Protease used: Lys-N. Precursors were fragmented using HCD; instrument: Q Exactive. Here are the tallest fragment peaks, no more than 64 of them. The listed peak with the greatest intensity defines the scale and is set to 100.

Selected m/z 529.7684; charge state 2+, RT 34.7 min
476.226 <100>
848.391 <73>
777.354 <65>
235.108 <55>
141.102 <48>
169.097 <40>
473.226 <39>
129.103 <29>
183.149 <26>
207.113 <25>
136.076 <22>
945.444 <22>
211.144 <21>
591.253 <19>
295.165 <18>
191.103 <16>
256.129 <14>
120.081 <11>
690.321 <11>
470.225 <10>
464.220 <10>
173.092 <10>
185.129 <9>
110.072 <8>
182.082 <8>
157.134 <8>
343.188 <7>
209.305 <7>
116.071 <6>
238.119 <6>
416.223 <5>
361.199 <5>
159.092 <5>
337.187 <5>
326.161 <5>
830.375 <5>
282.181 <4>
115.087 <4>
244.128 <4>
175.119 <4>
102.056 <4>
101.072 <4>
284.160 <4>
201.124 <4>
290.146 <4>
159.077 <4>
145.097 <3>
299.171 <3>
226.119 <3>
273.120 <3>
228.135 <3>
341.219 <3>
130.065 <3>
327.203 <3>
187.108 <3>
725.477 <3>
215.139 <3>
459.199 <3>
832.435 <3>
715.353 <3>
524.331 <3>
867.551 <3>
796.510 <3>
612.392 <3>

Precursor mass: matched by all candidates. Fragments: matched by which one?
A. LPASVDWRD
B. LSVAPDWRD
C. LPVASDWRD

Answer: A (LPASVDWRD). Match counts for b and y ions: 10 for A, 6 for B and 7 for C.

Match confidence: 0.99
What each peak is: 290.146 = y2, 476.226 = y3, 591.253 = y4, 690.321 = y5, 777.354 = y6, 848.391 = y7, 945.444 = y8, 473.226 = y8 2+, 211.144 = b2, 282.181 = b3, 273.120 = y2-NH3, 459.199 = y3-NH3, 830.375 = y7-H2O, 464.220 = y8-H2O 2+, 183.149 = a2, 141.102 = internal PA-CO, 159.077 = internal AS, 169.097 = internal PA, 187.108 = internal SV, 238.119 = internal PAS-H2O, 256.129 = internal PAS, 343.188 = internal WR, 470.225 = internal PASVD, 159.092 = imm(W)